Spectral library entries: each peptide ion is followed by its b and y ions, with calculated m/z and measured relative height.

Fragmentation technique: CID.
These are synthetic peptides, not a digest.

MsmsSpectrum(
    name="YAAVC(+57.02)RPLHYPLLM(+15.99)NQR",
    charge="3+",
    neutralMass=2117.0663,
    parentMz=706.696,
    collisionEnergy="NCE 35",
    ms2=[(209.114, 0.01, "y3++"), (235.108, 0.04, "b2"), (303.178, 0.01, "y2"), (306.145, 0.04, "b3"), (339.174, 0.02, "y5++"), (361.176, 0.01, "b6++"), (395.716, 0.01, "y6++"), (405.213, 0.01, "b4"), (417.220, 0.04, "y3"), (444.242, 0.26, "y7++"), (466.245, 0.02, "b8++"), (525.774, 0.18, "y8++"), (534.774, 0.70, "b9++"), (564.256, 0.06, "y4"), (565.244, 0.06, "b5"), (594.303, 0.08, "y9++"), (616.306, 1.00, "b10++"), (664.832, 0.16, "b11++"), (677.340, 0.16, "y5"), (699.372, 0.06, "y11++"), (721.345, 0.05, "b6"), (721.374, 0.05, "b12++"), (777.422, 0.05, "y12++"), (777.916, 0.09, "b13++"), (790.424, 0.08, "y6"), (818.398, 0.03, "b7"), (851.434, 0.06, "b14++"), (857.437, 0.22, "y13++"), (887.477, 0.81, "y7"), (906.972, 0.10, "y14++"), (908.455, 0.07, "b15++"), (931.482, 0.08, "b8"), (942.490, 0.36, "y15++"), (972.485, 0.01, "b16++"), (978.009, 0.10, "y16++"), (1050.540, 0.10, "y8"), (1068.541, 0.13, "b9"), (1187.599, 0.01, "y9"), (1231.604, 0.12, "b10"), (1300.683, 0.01, "y10"), (1328.657, 0.01, "b11"), (1441.741, 0.01, "b12")]
)

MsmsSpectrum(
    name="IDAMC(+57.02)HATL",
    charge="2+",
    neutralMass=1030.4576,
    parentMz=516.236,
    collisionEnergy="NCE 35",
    ms2=[(221.126, 0.01, "y4++"), (229.118, 0.41, "b2"), (233.150, 0.08, "y2"), (300.155, 0.20, "b3"), (301.142, 0.03, "y5++"), (304.187, 0.01, "y3"), (400.165, 0.05, "b7++"), (402.181, 0.12, "y7++"), (431.196, 0.05, "b4"), (450.689, 1.00, "b8++"), (459.694, 0.37, "y8++"), (591.227, 0.03, "b5"), (601.276, 0.34, "y5"), (728.285, 0.05, "b6"), (732.317, 0.23, "y6"), (799.323, 0.15, "b7"), (803.354, 0.86, "y7"), (900.370, 0.47, "b8"), (918.381, 0.27, "y8")]
)

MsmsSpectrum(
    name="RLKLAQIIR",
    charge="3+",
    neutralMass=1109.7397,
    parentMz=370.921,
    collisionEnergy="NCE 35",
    ms2=[(175.119, 0.21, "y1"), (201.147, 0.03, "y3++"), (256.189, 0.47, "b4++"), (265.176, 0.04, "y4++"), (270.192, 0.10, "b2"), (288.203, 0.50, "y2"), (291.708, 0.27, "b5++"), (300.695, 0.11, "y5++"), (355.737, 0.04, "b6++"), (357.237, 0.06, "y6++"), (398.287, 0.59, "b3"), (401.287, 1.00, "y3"), (412.279, 0.10, "b7++"), (421.285, 0.02, "y7++"), (468.821, 0.02, "b8++"), (477.827, 0.05, "y8++"), (511.371, 0.22, "b4"), (529.346, 0.70, "y4"), (582.409, 0.12, "b5"), (600.383, 0.31, "y5"), (710.467, 0.03, "b6"), (713.467, 0.06, "y6"), (823.551, 0.01, "b7"), (841.562, 0.01, "y7"), (954.646, 0.01, "y8")]
)

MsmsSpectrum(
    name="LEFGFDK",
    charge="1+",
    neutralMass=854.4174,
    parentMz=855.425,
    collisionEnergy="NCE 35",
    ms2=[(243.134, 0.01, "b2"), (262.140, 0.01, "y2"), (390.202, 0.04, "b3"), (409.208, 0.10, "y3"), (447.224, 0.03, "b4"), (466.230, 0.14, "y4"), (594.292, 0.08, "b5"), (613.298, 1.00, "y5"), (709.319, 0.39, "b6"), (742.341, 0.09, "y6")]
)

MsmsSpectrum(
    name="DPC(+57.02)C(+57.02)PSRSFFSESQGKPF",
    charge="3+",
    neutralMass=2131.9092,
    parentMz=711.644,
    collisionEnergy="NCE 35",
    ms2=[(213.087, 0.01, "b2"), (263.139, 0.21, "y2"), (332.177, 0.01, "y6++"), (373.118, 0.05, "b3"), (391.234, 0.04, "y3"), (437.171, 0.02, "b7++"), (440.214, 0.04, "y8++"), (448.255, 0.09, "y4"), (480.687, 0.03, "b8++"), (513.748, 0.04, "y9++"), (533.148, 0.07, "b4"), (554.221, 0.16, "b9++"), (576.314, 0.04, "y5"), (587.282, 0.04, "y10++"), (627.755, 0.17, "b10++"), (630.201, 0.04, "b5"), (630.798, 0.04, "y11++"), (663.346, 0.17, "y6"), (671.271, 0.15, "b11++"), (708.849, 0.01, "y12++"), (717.233, 0.01, "b6"), (735.792, 0.06, "b12++"), (752.365, 0.03, "y13++"), (779.308, 0.09, "b13++"), (792.389, 0.08, "y7"), (800.891, 0.36, "y14++"), (843.338, 0.15, "b14++"), (871.849, 0.09, "b15++"), (873.334, 0.02, "b7"), (879.421, 0.19, "y8"), (880.907, 0.19, "y15++"), (935.896, 1.00, "b16++"), (960.366, 0.10, "b8"), (960.922, 0.10, "y16++"), (984.422, 0.01, "b17++"), (1009.448, 0.02, "y17++"), (1026.489, 0.09, "y9"), (1107.435, 0.06, "b9"), (1173.557, 0.01, "y10"), (1254.503, 0.04, "b10"), (1260.589, 0.01, "y11"), (1341.535, 0.01, "b11"), (1470.578, 0.02, "b12"), (1557.610, 0.01, "b13"), (1685.668, 0.01, "b14"), (1742.690, 0.01, "b15")]
)

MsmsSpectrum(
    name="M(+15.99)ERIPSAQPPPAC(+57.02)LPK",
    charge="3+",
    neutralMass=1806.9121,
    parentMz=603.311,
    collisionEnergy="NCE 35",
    ms2=[(179.128, 0.01, "y3++"), (217.097, 0.01, "b3++"), (244.166, 0.02, "y2"), (259.144, 0.01, "y4++"), (277.085, 0.01, "b2"), (322.165, 0.01, "b5++"), (343.189, 0.01, "y6++"), (357.250, 0.01, "y3"), (365.681, 0.01, "b6++"), (401.200, 0.05, "b7++"), (433.186, 0.02, "b3"), (440.241, 1.00, "y8++"), (465.229, 0.62, "b8++"), (504.271, 0.02, "y9++"), (513.755, 0.13, "b9++"), (517.280, 0.01, "y4"), (546.270, 0.05, "b4"), (562.282, 0.01, "b10++"), (588.317, 0.01, "y5"), (610.808, 0.01, "b11++"), (631.832, 0.01, "y12++"), (643.323, 0.01, "b5"), (646.327, 0.01, "b12++"), (685.370, 0.04, "y6"), (688.374, 0.01, "y13++"), (726.342, 0.01, "b13++"), (730.355, 0.03, "b6"), (766.424, 0.01, "y14++"), (782.423, 0.12, "y7"), (801.392, 0.06, "b7"), (831.411, 0.01, "b15++"), (879.476, 0.43, "y8"), (929.451, 0.38, "b8"), (1007.534, 0.01, "y9"), (1026.504, 0.01, "b9"), (1078.571, 0.01, "y10"), (1165.603, 0.01, "y11")]
)

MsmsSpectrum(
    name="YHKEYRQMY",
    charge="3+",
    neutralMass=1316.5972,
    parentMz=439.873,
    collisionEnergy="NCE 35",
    ms2=[(151.068, 0.01, "b2++"), (182.081, 0.76, "y1"), (215.116, 0.01, "b3++"), (279.637, 0.04, "b4++"), (299.144, 0.01, "y4++"), (301.130, 0.62, "b2"), (313.122, 0.05, "y2"), (361.169, 0.03, "b5++"), (380.676, 0.05, "y5++"), (439.219, 0.01, "b6++"), (445.197, 0.01, "y6++"), (503.249, 0.17, "b7++"), (509.245, 0.59, "y7++"), (558.267, 0.03, "b4"), (577.774, 1.00, "y8++"), (597.281, 0.04, "y4"), (721.330, 0.01, "b5"), (760.345, 0.05, "y5"), (877.432, 0.01, "b6"), (889.387, 0.04, "y6"), (1005.490, 0.01, "b7"), (1017.482, 0.01, "y7")]
)

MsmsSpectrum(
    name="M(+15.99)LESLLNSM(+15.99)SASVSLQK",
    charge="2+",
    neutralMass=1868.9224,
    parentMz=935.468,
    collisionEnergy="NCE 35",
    ms2=[(275.171, 0.02, "y2"), (388.255, 0.06, "y3"), (390.169, 0.18, "b3"), (410.232, 0.01, "y8++"), (475.287, 1.00, "y4"), (477.201, 0.04, "b4"), (527.266, 0.03, "y10++"), (574.356, 0.18, "y5"), (584.287, 0.01, "y11++"), (590.285, 0.14, "b5"), (661.388, 0.43, "y6"), (703.370, 0.28, "b6"), (732.425, 0.15, "y7"), (740.887, 0.03, "y14++"), (805.409, 0.15, "y15++"), (817.412, 0.17, "b7"), (819.457, 0.31, "y8"), (861.951, 0.06, "y16++"), (904.444, 0.44, "b8"), (966.492, 0.11, "y9"), (1051.480, 0.11, "b9"), (1053.525, 0.44, "y10"), (1138.512, 0.06, "b10"), (1167.567, 0.85, "y11"), (1209.549, 0.19, "b11"), (1280.651, 0.46, "y12"), (1296.581, 0.12, "b12"), (1393.736, 0.11, "y13"), (1395.649, 0.25, "b13"), (1480.768, 0.26, "y14"), (1482.682, 0.09, "b14"), (1595.766, 0.05, "b15"), (1609.810, 0.06, "y15"), (1722.894, 0.01, "y16"), (1723.824, 0.09, "b16")]
)

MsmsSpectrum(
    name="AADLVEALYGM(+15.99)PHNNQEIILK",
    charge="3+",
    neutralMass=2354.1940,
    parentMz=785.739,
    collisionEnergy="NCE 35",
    ms2=[(258.108, 0.05, "b3"), (260.197, 0.01, "y2"), (308.207, 0.01, "y5++"), (371.193, 0.08, "b4"), (372.237, 0.01, "y6++"), (373.281, 0.02, "y3"), (429.258, 0.01, "y7++"), (470.261, 0.16, "b5"), (486.280, 0.02, "y8++"), (486.365, 0.02, "y4"), (554.809, 0.10, "y9++"), (599.304, 0.11, "b6"), (603.336, 0.38, "y10++"), (615.408, 0.01, "y5"), (670.341, 0.22, "b7"), (676.853, 0.41, "y11++"), (692.832, 0.01, "b13++"), (705.364, 1.00, "y12++"), (743.466, 0.01, "y6"), (749.853, 0.01, "b14++"), (806.875, 0.01, "b15++"), (857.509, 0.02, "y7"), (878.956, 0.38, "y15++"), (943.477, 0.84, "y16++"), (946.488, 0.47, "b9"), (971.552, 0.03, "y8"), (991.967, 0.01, "b18++"), (1003.509, 0.22, "b10"), (1048.510, 0.02, "b19++"), (1049.554, 0.09, "y18++"), (1105.052, 0.01, "b20++"), (1108.611, 0.05, "y9"), (1150.545, 0.16, "b11"), (1205.664, 0.06, "y10"), (1247.598, 0.01, "b12"), (1352.699, 0.01, "y11"), (1384.657, 0.01, "b13"), (1409.721, 0.01, "y12"), (1498.699, 0.01, "b14"), (1612.742, 0.01, "b15"), (1740.801, 0.01, "b16")]
)

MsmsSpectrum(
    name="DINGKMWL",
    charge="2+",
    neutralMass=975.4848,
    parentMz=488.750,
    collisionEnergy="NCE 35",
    ms2=[(229.118, 0.24, "b2"), (289.162, 0.01, "y4++"), (318.181, 0.06, "y2"), (330.163, 0.07, "b6++"), (343.161, 0.08, "b3"), (400.183, 0.05, "b4"), (423.202, 1.00, "b7++"), (431.236, 0.13, "y7++"), (449.222, 0.10, "y3"), (528.278, 0.03, "b5"), (577.317, 0.03, "y4"), (634.338, 0.12, "y5"), (659.318, 0.09, "b6"), (748.381, 0.72, "y6"), (845.397, 0.33, "b7"), (861.465, 0.01, "y7")]
)

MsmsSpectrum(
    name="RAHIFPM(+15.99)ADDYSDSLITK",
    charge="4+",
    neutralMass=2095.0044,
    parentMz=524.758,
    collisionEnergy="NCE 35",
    ms2=[(181.126, 0.01, "y3++"), (183.106, 0.01, "b3++"), (209.124, 0.01, "b5+++"), (228.146, 0.01, "b2"), (239.648, 0.01, "b4++"), (241.475, 0.01, "b6+++"), (248.160, 0.07, "y2"), (281.184, 0.01, "y5++"), (290.487, 0.01, "b7+++"), (313.182, 0.10, "b5++"), (338.697, 0.05, "y6++"), (352.508, 0.06, "b9+++"), (361.245, 0.12, "y3"), (365.204, 0.04, "b3"), (382.213, 0.24, "y7++"), (390.850, 0.14, "b10+++"), (435.226, 0.08, "b7++"), (445.205, 0.07, "b11+++"), (463.745, 0.09, "y8++"), (470.745, 0.06, "b8++"), (474.215, 0.50, "b12+++"), (474.329, 0.50, "y4"), (478.288, 0.07, "b4"), (512.558, 0.11, "b13+++"), (528.258, 0.01, "b9++"), (541.568, 0.05, "b14+++"), (561.361, 0.15, "y5"), (579.263, 0.07, "b15+++"), (585.772, 1.00, "b10++"), (614.291, 0.01, "y11++"), (616.958, 0.18, "b16+++"), (625.357, 0.12, "b5"), (647.308, 0.05, "y17+++"), (650.640, 0.12, "b17+++"), (667.303, 0.57, "b11++"), (676.388, 0.35, "y6"), (710.819, 0.08, "b12++"), (722.410, 0.03, "b6"), (736.335, 0.03, "y13++"), (763.420, 0.42, "y7"), (768.333, 0.05, "b13++"), (809.869, 0.01, "y14++"), (811.849, 0.05, "b14++"), (866.411, 0.01, "y15++"), (868.391, 0.03, "b15++"), (869.445, 0.02, "b7"), (924.933, 0.01, "b16++"), (926.483, 0.02, "y8"), (940.482, 0.01, "b8"), (1041.510, 0.01, "y9"), (1156.537, 0.01, "y10"), (1170.536, 0.01, "b10"), (1227.574, 0.01, "y11")]
)